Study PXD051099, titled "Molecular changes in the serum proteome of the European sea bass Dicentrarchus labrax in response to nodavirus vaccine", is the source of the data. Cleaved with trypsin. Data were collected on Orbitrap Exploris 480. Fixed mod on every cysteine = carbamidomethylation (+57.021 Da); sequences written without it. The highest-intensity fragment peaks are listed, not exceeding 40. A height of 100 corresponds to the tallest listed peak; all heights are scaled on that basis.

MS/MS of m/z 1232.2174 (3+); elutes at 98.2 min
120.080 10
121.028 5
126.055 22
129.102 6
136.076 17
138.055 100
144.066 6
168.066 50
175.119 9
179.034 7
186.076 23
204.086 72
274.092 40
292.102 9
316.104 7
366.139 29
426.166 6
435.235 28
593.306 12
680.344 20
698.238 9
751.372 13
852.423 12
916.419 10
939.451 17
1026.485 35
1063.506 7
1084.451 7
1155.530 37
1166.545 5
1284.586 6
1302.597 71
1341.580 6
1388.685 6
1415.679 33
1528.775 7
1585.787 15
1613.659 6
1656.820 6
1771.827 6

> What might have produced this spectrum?
YDTGCTPGGGKDSMSVFYDAGLLFESSTASGTPYR
Est. probability: 0.99

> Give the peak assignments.
  120.080 imm(F)
  136.076 imm(Y)
  175.119 y1
  426.166 FYD internal
  435.235 y3
  593.306 y5
  680.344 y6
  698.238 b6
  751.372 y7
  852.423 y8
  939.451 y9
  1026.485 y10
  1155.530 y11
  1284.586 y12-H2O
  1302.597 y12
  1415.679 y13
  1528.775 y14
  1585.787 y15
  1613.659 b16
  1656.820 y16

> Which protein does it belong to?
Complement C3 (LOC127354389, A0A8C4HN87), residues 610 to 644.

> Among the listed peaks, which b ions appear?
b6 and b16.

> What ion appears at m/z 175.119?
The ion at m/z 175.119 is y1, corresponding to the last residue (R), charge 1+.

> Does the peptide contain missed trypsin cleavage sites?
Uncut after K11; total 1.